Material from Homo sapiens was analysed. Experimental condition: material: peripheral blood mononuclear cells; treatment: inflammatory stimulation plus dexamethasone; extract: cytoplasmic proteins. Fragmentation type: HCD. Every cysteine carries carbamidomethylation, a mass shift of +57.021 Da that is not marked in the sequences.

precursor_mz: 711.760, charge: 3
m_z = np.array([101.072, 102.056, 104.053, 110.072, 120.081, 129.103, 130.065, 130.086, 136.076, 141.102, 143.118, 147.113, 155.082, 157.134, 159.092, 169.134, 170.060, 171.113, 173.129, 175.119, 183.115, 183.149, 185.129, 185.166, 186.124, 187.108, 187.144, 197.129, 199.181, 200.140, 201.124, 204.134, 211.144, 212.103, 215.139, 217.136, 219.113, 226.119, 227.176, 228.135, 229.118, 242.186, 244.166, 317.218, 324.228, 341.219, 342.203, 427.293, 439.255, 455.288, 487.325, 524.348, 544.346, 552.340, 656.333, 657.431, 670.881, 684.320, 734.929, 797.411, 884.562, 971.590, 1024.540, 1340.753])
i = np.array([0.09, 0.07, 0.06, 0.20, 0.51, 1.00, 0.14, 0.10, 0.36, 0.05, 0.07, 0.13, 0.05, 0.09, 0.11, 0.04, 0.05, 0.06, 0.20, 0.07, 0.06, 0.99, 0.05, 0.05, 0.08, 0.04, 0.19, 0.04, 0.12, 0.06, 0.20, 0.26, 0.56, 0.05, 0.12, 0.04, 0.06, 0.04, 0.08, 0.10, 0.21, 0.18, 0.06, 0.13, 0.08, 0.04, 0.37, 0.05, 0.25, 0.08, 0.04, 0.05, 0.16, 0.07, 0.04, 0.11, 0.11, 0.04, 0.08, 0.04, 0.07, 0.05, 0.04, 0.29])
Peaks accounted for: y1+ = 147.11 | y2+ = 204.13 | y3+ = 317.22 | y5+ = 487.33 | y5++ = 244.17 | y6+ = 544.35 | y7+ = 657.43 | y10+ = 884.56 | y11+ = 971.59 | y16+ = 1340.75 | y16++ = 670.88 | y17++ = 734.93 | b2+ = 211.14 | b3+ = 324.23 | b4+ = 439.26 | b5+ = 552.34 | y1-H2O+ = 129.10 | y1-NH3+ = 130.09 | y2-H2O+ = 186.12 | y2-NH3+ = 187.11 | a2+ = 183.15 | a5+ = 524.35 | internal-PGG = 212.10 | internal-GGL = 228.14 | internal-GGLL = 341.22 | internal-LLD = 342.20 | internal-LLDI = 455.29
Leading candidate: PLLDILKPGGGTSGGLLGGLLGK (confidence 99%)
Modifications: none
Chemical formula: C97H169N25O28
Bonds covered: 14 of 22
Source protein: BPI fold-containing family A member 1 (BPIFA1, Q9NP55)
Organism: Homo sapiens
Order not fixed by the main ion series: P1-L2, P8-T12, G14-L16, G19-L20